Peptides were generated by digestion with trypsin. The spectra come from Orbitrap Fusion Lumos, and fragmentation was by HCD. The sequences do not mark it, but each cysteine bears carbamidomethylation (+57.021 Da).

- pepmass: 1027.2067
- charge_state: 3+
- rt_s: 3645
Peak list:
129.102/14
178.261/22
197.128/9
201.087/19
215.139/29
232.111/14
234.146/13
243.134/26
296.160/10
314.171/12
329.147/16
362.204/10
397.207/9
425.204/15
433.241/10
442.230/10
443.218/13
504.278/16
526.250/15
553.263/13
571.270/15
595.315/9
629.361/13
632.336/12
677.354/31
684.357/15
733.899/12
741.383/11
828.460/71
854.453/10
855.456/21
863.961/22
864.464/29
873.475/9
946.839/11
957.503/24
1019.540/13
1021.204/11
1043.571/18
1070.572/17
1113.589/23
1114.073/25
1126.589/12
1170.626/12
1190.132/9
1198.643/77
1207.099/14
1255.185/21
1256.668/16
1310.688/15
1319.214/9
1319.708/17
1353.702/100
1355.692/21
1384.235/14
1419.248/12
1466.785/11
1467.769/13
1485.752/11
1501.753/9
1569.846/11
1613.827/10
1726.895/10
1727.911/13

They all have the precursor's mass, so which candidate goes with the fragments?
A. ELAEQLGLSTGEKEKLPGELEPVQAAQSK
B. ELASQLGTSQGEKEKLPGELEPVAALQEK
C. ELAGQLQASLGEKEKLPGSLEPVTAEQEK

A
For the b and y ions, the match counts are 31 for A, 3 for B and 4 for C.

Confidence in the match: very high
Ions assigned: 129.102 y1-18, 197.128 int(PV), 201.087 int(AE), 215.139 a2, 234.146 y2, 243.134 b2, 296.160 b3-18, 314.171 b3, 329.147 int(AEQ), 362.204 y3, 397.207 int(LPGE), 425.204 b4-18, 433.241 y4, 442.230 int(LAEQ), 443.218 b4, 504.278 y5, 526.250 int(PGELE), 553.263 b5-18, 571.270 b5, 632.336 y6, 677.354 y13^2+, 684.357 b6, 733.899 y14^2+, 741.383 b7, 828.460 y8, 854.453 b8, 855.456 b16-17^2+, 863.961 b16^2+, 864.464 b16^2+ isotope, 957.503 y9, 1019.540 y19^2+, 1021.204 parent-18^3+, 1070.572 y10, 1113.589 y21^2+, 1126.589 b21^2+, 1190.132 y23-17^2+, 1198.643 y23^2+, 1255.185 y24^2+, 1256.668 y12, 1310.688 y25-17^2+, 1319.214 y25^2+, 1319.708 y25^2+ isotope, 1353.702 y13, 1419.248 y27^2+, 1466.785 y14, 1485.752 b14, 1613.827 b15, 1726.895 b16, 1727.911 b16 isotope